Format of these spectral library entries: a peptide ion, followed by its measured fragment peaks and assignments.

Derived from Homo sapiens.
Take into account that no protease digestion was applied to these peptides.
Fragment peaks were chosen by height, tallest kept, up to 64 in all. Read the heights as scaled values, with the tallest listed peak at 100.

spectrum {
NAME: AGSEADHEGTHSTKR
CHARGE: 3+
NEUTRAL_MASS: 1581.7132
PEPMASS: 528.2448
|Product m/z|Relative intensity|Ion|
|---|---|---|
|2548.690|9.5||
|1582.712|14.0|prec|
|1564.705|17.0||
|1511.682|97.9|y14|
|1493.671|54.5|y14-H2O|
|1475.659|5.2||
|1454.661|99.8|y13|
|1436.649|24.4|y13-H2O|
|1400.630|13.9||
|1367.629|31.9|y12|
|1349.621|40.3|y12-H2O|
|1238.587|87.5|y11|
|1220.576|21.9|y11-H2O|
|1167.550|43.0|y10|
|1149.538|11.0|y10-H2O|
|1052.520|100.0|y9|
|915.462|42.0|y8|
|900.838|6.3||
|897.453|7.9|y8-H2O|
|850.835|12.2||
|850.735|18.4||
|786.422|38.6|y7|
|729.399|6.8|y6|
|628.349|31.5|y5|
|580.284|3.7||
|518.260|6.4||
|510.972|7.7||
|509.892|7.8||
|508.987|39.4||
|495.009|48.3||
|494.010|8.5||
|491.294|34.3|y4|
|472.947|10.7||
|453.172|4.7|internal-EADH|
|432.953|10.4||
|414.983|6.8||
|414.944|3.9||
|413.925|9.9||
|413.867|4.8||
|404.261|10.8|y3|
|393.714|6.6|y7^2|
|382.135|3.7|internal-DHE|
|327.129|7.9|b4-H2O|
|324.129|5.7|internal-ADH|
|314.961|5.6||
|299.135|4.0||
|288.988|4.5||
|267.108|9.3|internal-HE|
|259.022|55.1||
|256.092|6.2||
|253.093|4.8|internal-DH|
|237.040|19.3||
|217.082|9.1|internal-SE|
|216.098|8.1|b3|
|199.071|6.0|internal-SE-H2O|
|198.088|9.8|b3-H2O|
|189.087|8.0|internal-ST|
|175.119|28.6|y1|
|171.076|6.8|internal-ST-H2O|
|158.964|5.3||
|145.061|5.2|internal-GS|
|129.102|7.3||
|129.066|20.4|b2|
|110.072|28.8|Imm-H|
}
ID confidence: 99%

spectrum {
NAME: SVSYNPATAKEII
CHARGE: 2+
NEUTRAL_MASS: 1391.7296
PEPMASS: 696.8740
|Product m/z|Relative intensity|Ion|
|---|---|---|
|1714.850|86.8||
|1657.823|31.1||
|1529.725|35.8||
|1430.661|49.9||
|1393.724|21.1||
|1302.601|49.7||
|1206.633|9.6|y11|
|1165.547|78.9||
|1148.555|27.4|b11|
|1094.512|100.0||
|1037.488|12.2||
|989.408|19.8||
|962.457|31.3||
|944.449|15.6||
|908.448|59.6||
|853.447|11.4||
|842.502|47.8|y8|
|825.444|10.8||
|745.385|73.2||
|711.405|37.6||
|688.360|14.3|prec-NH3^2|
|645.328|14.0||
|617.327|13.6||
|598.320|21.7||
|580.310|23.4||
|550.308|10.3||
|531.242|11.3||
|502.321|11.5|y4|
|488.284|21.9||
|469.277|16.6||
|451.230|11.2||
|419.193|9.9|b4-H2O|
|371.240|11.5||
|371.156|28.5||
|365.146|13.9||
|347.102|13.1||
|341.182|9.9||
|313.187|14.3||
|291.112|18.7||
|274.139|17.6|b3|
|262.119|10.3||
|256.129|22.5|b3-H2O|
|251.103|18.9||
|237.123|10.9||
|229.166|22.2||
|223.108|25.0||
|215.139|10.5||
|213.067|15.7||
|211.666|13.1||
|201.123|9.2||
|191.082|9.9||
|187.108|44.0|b2|
|185.165|9.3||
|185.093|12.9||
|175.119|26.2||
|171.077|11.9||
|159.113|79.2|a2|
|143.082|24.4||
|136.076|54.2|Imm-Y|
|132.102|9.5|y1|
|129.102|71.8||
|120.081|26.5||
|115.051|33.1||
|110.072|60.2||
}
ID confidence: 99%

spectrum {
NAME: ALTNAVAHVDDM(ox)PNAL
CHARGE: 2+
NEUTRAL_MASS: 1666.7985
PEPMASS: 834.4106
|Product m/z|Relative intensity|Ion|
|---|---|---|
|1632.741|22.5||
|1536.716|12.0|b15|
|1401.677|11.1|b14-CH4SO|
|1352.583|14.3||
|1263.547|9.0||
|1260.060|6.1||
|1254.578|100.0|b12|
|1238.550|6.6||
|1236.556|25.0||
|1190.580|30.3|b12-CH4SO|
|1162.582|6.6||
|1150.454|6.1||
|1107.546|50.7|b11|
|1098.493|7.4|y10|
|1089.529|11.8|b11-H2O|
|1070.459|16.8||
|1034.485|6.4|y10-CH4SO|
|996.447|6.2||
|992.515|9.5|b10|
|989.558|13.3||
|969.409|8.0||
|967.398|8.3||
|923.417|6.0||
|896.356|7.1||
|877.490|18.9|b9|
|784.332|7.6||
|778.420|19.1|b8|
|750.427|6.4|a8|
|720.336|6.0||
|713.128|10.5||
|685.259|11.2||
|614.222|8.9||
|597.115|9.4||
|573.261|11.8||
|538.222|7.6||
|471.257|17.2|b5|
|468.245|8.6||
|454.231|6.0|b5-NH3|
|414.235|42.7|y4|
|399.188|6.5||
|397.207|23.2|y4-NH3|
|382.209|6.0|b4-H2O|
|371.167|9.5||
|355.070|17.8||
|351.202|14.8||
|286.176|9.4|b3|
|284.124|7.1||
|283.140|39.6|internal-PNA|
|239.095|7.8||
|238.118|9.1||
|226.118|6.1||
|216.098|10.5|internal-TN|
|212.103|72.6|internal-PN|
|203.103|53.6||
|185.129|35.5|b2|
|184.108|20.5|internal-PN-CO|
|171.076|9.6||
|167.082|10.7||
|157.134|35.7|a2|
|155.082|9.0||
|136.076|6.6||
|129.102|13.9||
|120.081|32.4||
|110.072|18.5|Imm-H|
}
ID confidence: 99%

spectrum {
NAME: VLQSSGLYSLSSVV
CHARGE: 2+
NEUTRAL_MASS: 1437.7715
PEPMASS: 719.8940
|Product m/z|Relative intensity|Ion|
|---|---|---|
|1823.974|11.2||
|1519.818|18.2||
|1406.724|29.4||
|1388.711|20.4||
|1317.679|17.5||
|1289.641|11.2||
|1117.582|13.2|b11-H2O|
|1030.556|27.5|b10-H2O|
|989.121|17.7||
|935.485|39.3|b9|
|928.452|18.3||
|917.471|95.8|b9-H2O|
|913.468|12.8||
|866.436|15.4||
|849.409|13.1||
|848.449|16.3|b8|
|799.410|11.9||
|754.409|14.7||
|742.374|16.4||
|685.391|30.8|b7|
|572.304|13.7|b6|
|568.289|10.9||
|494.272|82.0||
|451.266|12.5||
|431.189|11.5||
|428.251|11.2|b4|
|393.224|67.4||
|352.198|13.1||
|350.219|16.7||
|341.218|21.8|b3|
|339.166|10.8||
|315.130|13.7||
|309.156|12.4||
|297.112|11.4||
|280.141|100.0||
|270.145|22.9||
|265.165|13.5||
|256.129|23.1||
|245.077|15.3||
|244.093|36.9||
|242.150|12.6||
|237.135|27.3||
|217.155|25.6|y2|
|214.119|20.0||
|213.160|37.9|b2|
|201.123|19.9||
|201.087|21.3||
|187.108|21.7||
|187.071|37.8||
|186.124|22.1||
|185.165|54.6|a2|
|183.113|10.8||
|175.119|22.4||
|173.128|16.8||
|159.113|20.5||
|159.092|40.3||
|159.077|11.7||
|157.098|11.4||
|136.076|41.8|Imm-Y|
|130.050|21.7||
|129.102|57.2||
|120.081|29.6||
|115.051|23.4||
|110.072|47.8||
}
ID confidence: 99%

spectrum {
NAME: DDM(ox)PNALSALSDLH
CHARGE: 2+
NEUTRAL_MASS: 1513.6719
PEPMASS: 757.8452
|Product m/z|Relative intensity|Ion|
|---|---|---|
|1476.506|4.2||
|1137.588|25.1|y11|
|1040.524|2.3||
|988.857|6.1||
|988.736|5.4||
|926.495|3.9|y9|
|869.437|5.4||
|855.453|5.6|y8|
|797.451|2.1||
|754.318|2.4||
|742.371|10.1|y7|
|655.339|3.6|y6|
|584.302|2.8|y5|
|569.296|3.0|y11^2|
|517.229|3.3||
|503.107|6.3||
|475.003|2.3||
|471.219|6.1|y4|
|429.089|16.2||
|415.037|37.6||
|378.096|11.7|b3|
|373.078|2.1||
|359.028|58.4||
|355.070|23.3||
|344.977|9.6||
|341.018|5.7||
|326.968|2.1||
|314.099|5.4|b3-CH4SO|
|312.082|2.2||
|301.206|2.5||
|299.062|100.0||
|295.102|2.4||
|287.172|6.8||
|285.009|4.7||
|284.124|2.1||
|283.140|6.3||
|281.051|15.1||
|274.382|2.2||
|270.181|2.4||
|270.145|4.4||
|269.160|6.5|y2|
|244.165|3.1||
|239.095|24.6||
|231.061|3.2|b2|
|230.077|2.3||
|227.102|3.7||
|226.118|2.8||
|225.043|16.1||
|221.084|10.3||
|214.119|2.4||
|212.103|5.8||
|211.145|2.2||
|186.124|2.2||
|183.149|2.6||
|167.056|20.7||
|157.097|3.4||
|156.077|15.1|y1|
|149.045|10.0||
|136.076|4.4||
|129.102|12.6||
|127.087|2.2||
|124.485|2.6||
|120.081|5.3||
|110.072|11.0|Imm-H|
}
ID confidence: 99%